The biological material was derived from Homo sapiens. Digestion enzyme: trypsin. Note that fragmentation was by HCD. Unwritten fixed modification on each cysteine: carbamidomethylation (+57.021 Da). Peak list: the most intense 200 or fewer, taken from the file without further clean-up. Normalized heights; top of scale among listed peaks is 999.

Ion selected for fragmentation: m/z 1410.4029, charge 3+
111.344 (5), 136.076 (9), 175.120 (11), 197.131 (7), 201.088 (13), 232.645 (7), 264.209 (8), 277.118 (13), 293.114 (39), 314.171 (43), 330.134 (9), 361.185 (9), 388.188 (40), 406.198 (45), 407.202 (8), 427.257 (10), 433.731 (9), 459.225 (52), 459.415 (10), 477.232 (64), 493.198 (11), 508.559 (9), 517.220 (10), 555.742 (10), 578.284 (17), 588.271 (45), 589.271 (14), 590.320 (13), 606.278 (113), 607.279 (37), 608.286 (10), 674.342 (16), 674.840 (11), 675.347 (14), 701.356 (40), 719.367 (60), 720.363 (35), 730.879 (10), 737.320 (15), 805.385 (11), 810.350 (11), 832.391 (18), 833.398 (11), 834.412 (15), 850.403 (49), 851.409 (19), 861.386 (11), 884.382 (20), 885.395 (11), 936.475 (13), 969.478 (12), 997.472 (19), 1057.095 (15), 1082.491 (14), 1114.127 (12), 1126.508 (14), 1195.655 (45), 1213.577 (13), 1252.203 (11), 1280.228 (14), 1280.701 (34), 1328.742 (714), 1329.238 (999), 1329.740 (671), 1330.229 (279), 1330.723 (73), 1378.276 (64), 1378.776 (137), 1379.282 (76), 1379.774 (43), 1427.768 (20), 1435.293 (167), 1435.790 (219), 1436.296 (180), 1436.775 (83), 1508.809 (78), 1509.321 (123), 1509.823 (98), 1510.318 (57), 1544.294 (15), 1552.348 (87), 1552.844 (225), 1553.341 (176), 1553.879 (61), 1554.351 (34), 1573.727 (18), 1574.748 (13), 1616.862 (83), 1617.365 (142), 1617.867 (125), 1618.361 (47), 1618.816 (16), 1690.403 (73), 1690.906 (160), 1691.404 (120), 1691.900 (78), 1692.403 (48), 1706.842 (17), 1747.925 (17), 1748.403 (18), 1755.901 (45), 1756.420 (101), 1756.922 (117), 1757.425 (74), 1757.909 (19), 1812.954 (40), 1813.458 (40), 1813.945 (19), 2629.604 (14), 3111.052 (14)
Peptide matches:
  EYLAEIMFESFNVPGLYIAVQAVLALAASWTSRQVGER | strong, 90%
Calculated mass: 4228.1667 Da
Precursor mass error: +4.8 ppm
Protein's organism: Homo sapiens
Observed mass: 4228.187 Da
Residues the ladder does not order: E1-Y2, G15-I18, A19-A25, A27-V35, G36-E37
Annotation:
* 1329.238 = y_25++ isotope
* 1328.742 = y_25++
* 1329.740 = y_25++ 2nd isotope
* 1552.844 = y_29++ isotope
* 1435.790 = y_27++ isotope
* 1436.296 = y_27++ 2nd isotope
* 1553.341 = y_29++ 2nd isotope
* 1435.293 = y_27++
* 1690.906 = y_31++ isotope
* 1617.365 = y_30++ isotope
* 1378.776 = y_26++ isotope
* 1617.867 = y_30++ 2nd isotope
* 1509.321 = y_28++ isotope
* 1691.404 = y_31++ 2nd isotope
* 606.278 = b_5
* 1509.823 = y_28++ 2nd isotope
* 1552.348 = y_29++
* 1616.862 = y_30++
* 1691.900 = y_31++ 3rd isotope
* 1508.809 = y_28++
* 1379.282 = y_26++ 2nd isotope
* 1690.403 = y_31++
* 1378.276 = y_26++
* 477.232 = b_4
* 719.367 = b_6
* 1510.318 = y_28++ 3rd isotope
* 459.225 = b_4-H2O
* 850.403 = b_7
* 1618.361 = y_30++ 3rd isotope
* 588.271 = b_5-H2O
* 406.198 = b_3
* 1755.901 = y_32++
* 1379.774 = y_26++ 3rd isotope
* 314.171 = internal LAE
* 388.188 = b_3-H2O
* 1812.954 = b_33-NH3++
* 1813.458 = b_33-NH3++ isotope
* 701.356 = b_6-H2O
* 293.114 = b_2
* 607.279 = b_5 isotope
* 720.363 = b_6 isotope
* 851.409 = b_7 isotope
* 997.472 = b_8
* 1813.945 = b_33-NH3++ 2nd isotope
* 832.391 = b_7-H2O
* 1573.727 = b_13
* 578.284 = a_5
* 674.342 = y_12++
* 1057.095 = y_20++
* 675.347 = y_12++ 2nd isotope
* 1280.228 = y_24++
* 1126.508 = b_9
* 589.271 = b_5-H2O isotope
* 201.088 = internal AE
* 277.118 = internal FE
* 969.478 = a_8
* 833.398 = b_7-H2O isotope
* 674.840 = y_12++ isotope
* 175.120 = y_1
* 730.879 = y_13++
* 427.257 = internal LAEI
* 608.286 = b_5 2nd isotope
* 361.185 = y_3
* 136.076 = immonium Y
* 407.202 = b_3 isotope
* 197.131 = internal VP